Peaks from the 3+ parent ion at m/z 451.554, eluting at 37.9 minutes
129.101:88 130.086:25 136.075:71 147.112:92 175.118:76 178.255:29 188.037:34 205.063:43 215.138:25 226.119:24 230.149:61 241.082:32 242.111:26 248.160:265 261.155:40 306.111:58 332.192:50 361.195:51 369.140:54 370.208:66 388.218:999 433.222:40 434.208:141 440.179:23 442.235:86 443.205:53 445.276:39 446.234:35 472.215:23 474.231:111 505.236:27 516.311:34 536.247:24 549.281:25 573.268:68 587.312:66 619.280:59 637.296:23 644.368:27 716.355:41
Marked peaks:
y1 +K: 147.112
y4 +NQM[Oxidation]: 536.247
y5 +T: 637.296
b4: 474.231
b5 +L: 587.312
b6 +E: 716.355
y1-H2O: 129.101
y1-NH3: 130.086
y2-CH4SO: 230.149
y5-H2O: 619.280
a4: 446.234
Rank 1: TRSELETNQM[Oxidation]K
Chance of being right: 0.90
Lower-ranked matches: none in contention
PTMs: oxidation on M10
Formula: C53H93N17O22S
Share of listed intensity explained: 20%
Bonds covered: 5 of 10
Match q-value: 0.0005

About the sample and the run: Sample details: organism: Saccharomyces cerevisiae. The digesting enzyme was trypsin. MS2 fragmentation method: HCD.